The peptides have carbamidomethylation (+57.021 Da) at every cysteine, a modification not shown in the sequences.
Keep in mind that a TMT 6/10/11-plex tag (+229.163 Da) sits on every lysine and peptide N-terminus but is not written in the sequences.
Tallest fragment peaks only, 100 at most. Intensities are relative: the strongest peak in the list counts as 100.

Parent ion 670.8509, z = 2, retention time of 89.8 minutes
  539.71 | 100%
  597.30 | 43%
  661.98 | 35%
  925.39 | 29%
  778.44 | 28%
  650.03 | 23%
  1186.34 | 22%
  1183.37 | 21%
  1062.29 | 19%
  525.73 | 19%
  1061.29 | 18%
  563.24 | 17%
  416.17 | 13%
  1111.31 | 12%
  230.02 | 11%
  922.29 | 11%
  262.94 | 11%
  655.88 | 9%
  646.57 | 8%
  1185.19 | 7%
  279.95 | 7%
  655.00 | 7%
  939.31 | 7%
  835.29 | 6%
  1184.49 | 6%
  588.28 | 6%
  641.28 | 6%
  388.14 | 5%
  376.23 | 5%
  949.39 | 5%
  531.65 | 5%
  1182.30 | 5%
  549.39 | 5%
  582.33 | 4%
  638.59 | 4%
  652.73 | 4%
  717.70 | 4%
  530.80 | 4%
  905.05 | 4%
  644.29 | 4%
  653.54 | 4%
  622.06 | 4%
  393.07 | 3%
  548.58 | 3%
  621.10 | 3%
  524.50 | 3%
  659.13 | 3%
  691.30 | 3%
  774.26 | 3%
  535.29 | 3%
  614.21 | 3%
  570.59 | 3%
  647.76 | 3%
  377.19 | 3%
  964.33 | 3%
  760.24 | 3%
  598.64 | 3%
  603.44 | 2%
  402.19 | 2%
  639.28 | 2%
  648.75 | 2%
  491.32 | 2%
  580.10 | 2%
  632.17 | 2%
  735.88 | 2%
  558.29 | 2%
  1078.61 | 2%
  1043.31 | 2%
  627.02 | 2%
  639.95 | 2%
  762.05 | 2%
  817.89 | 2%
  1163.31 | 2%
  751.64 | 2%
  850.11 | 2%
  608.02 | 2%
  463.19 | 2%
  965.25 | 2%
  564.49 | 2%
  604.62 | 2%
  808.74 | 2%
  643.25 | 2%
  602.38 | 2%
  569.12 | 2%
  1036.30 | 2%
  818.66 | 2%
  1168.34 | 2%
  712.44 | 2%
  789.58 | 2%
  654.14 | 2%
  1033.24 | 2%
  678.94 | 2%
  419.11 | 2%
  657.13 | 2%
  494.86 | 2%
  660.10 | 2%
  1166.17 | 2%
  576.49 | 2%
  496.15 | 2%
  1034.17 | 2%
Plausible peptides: {"WFSQGSRPF": 0.99}
Formula: C61[13C]4H90N15[15N]O15
Calculated mass: 1339.6876 Da
Bond coverage: 5 of 8
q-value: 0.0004
Termini: one end was not made by the enzyme
Stretches of unproven order: F2-S3, Q4-G5, P8-F9
Assigned peaks:
y2: 262.94
a1: 388.14
y3-NH3: 402.19
b1: 416.17
a2: 535.29
b7^2: 539.71
y5 or b2: 563.24
b3-H2O: 632.17
b3: 650.03
precursor-H2O^2: 661.98
y6: 691.30
y7 or b4: 778.44
b5: 835.29
b6: 922.29
y8: 925.39
b7-NH3: 1061.29
b7: 1078.61

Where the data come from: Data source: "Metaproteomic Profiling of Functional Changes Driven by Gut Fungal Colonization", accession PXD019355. Sampled organism(s): Mus musculus. The sample was digested using trypsin. Instrument used: Orbitrap Fusion Lumos. Fragmentation used: CID. Fragment masses are of low resolution, good to about 0.5 m/z.